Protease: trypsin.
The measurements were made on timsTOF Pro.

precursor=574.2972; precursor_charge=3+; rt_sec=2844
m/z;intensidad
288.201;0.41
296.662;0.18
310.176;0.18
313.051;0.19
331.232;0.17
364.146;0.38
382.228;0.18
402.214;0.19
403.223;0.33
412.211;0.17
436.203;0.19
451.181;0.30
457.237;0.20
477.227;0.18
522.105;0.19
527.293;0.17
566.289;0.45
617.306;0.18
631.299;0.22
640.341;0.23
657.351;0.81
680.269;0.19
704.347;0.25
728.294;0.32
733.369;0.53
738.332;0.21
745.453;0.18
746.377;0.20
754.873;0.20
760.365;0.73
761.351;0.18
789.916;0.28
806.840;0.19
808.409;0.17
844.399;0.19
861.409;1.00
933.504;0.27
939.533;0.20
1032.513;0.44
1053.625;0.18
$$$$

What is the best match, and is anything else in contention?
VLTDFIK(carb)TGHYDLR (prob. 90%)

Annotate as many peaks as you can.
y2: 288.201
y3: 403.223
y4: 566.289
y6: 760.365
y7: 861.409
y8: 1032.513
y11++: 704.347
y12++: 754.873
y7-NH3: 844.399
int TDF: 364.146
int LTDF: 477.227

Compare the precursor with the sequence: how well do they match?
Error in ppm: -14.3 (calculated m/z 574.3054).